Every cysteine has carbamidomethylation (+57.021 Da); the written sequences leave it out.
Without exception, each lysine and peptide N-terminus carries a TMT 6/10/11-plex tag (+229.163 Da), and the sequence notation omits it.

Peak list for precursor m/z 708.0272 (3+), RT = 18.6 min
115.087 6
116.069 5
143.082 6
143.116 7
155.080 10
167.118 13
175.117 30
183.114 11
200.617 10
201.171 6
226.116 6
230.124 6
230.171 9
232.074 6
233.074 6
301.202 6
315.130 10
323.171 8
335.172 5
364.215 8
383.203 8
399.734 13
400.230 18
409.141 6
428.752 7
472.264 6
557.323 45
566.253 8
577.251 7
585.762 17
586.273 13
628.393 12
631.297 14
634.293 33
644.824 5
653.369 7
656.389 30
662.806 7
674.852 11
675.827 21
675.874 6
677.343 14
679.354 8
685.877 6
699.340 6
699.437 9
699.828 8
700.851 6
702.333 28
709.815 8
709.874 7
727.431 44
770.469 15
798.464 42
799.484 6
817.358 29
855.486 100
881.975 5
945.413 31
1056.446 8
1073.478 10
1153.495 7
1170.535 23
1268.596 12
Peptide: NQALAAWAGGGCGMGDK - probable
Molecular formula: C84[13C]8H146N24[15N]2O27S2; Cleavages seen: 5 of 16; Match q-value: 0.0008; Order not shown by the fragments: N1-Q2, A3-L4, W7-G13, M14-K17
Annotated peaks:
115.087 6 ?
116.069 5 ?
143.082 6 ?
143.116 7 ?
155.080 10 ?
167.118 13 ?
175.117 30 ?
183.114 11 ?
200.617 10 ?
201.171 6 ?
226.116 6 ?
230.124 6 ?
230.171 9 whole tag
232.074 6 ?
233.074 6 ?
301.202 6 ?
315.130 10 ?
323.171 8 ?
335.172 5 ?
364.215 8 ?
383.203 8 ?
399.734 13 ?
400.230 18 ?
409.141 6 ?
428.752 7 ?
472.264 6 b2
557.323 45 ?
566.253 8 ?
577.251 7 ?
585.762 17 ?
586.273 13 ?
628.393 12 a4
631.297 14 ?
634.293 33 ?
644.824 5 ?
653.369 7 ?
656.389 30 b4
662.806 7 y11++
674.852 11 ?
675.827 21 ?
675.874 6 ?
677.343 14 ?
679.354 8 y4
685.877 6 ?
699.340 6 ?
699.437 9 ?
699.828 8 ?
700.851 6 ?
702.333 28 p-NH3+++
709.815 8 ?
709.874 7 ?
727.431 44 b5
770.469 15 a6
798.464 42 b6
799.484 6 ?
817.358 29 ?
855.486 100 ?
881.975 5 ?
945.413 31 ?
1056.446 8 ?
1073.478 10 ?
1153.495 7 ?
1170.535 23 ?
1268.596 12 ?

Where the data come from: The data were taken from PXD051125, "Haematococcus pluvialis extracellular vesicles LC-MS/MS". EVs isolated from culture medium; proteins extracted with an exosome protein kit, reduced with DTT, alkylated with iodoacetamide, trypsin digested, C18 desalted, TMT labelled, HPLC fractionated, LC-MS/MS, MaxQuant. Sample details: organism: Haematococcus pluvialis; material: extracellular vesicles from culture medium; treatment: high light (350 µmol/m2/s) and sodium acetate (45 mM) stress; extract: exosome protein extraction kit, tryptic peptides; method: TMT labelling, HPLC fractionation, LC-MS/MS. The peptides come from proteins digested with trypsin.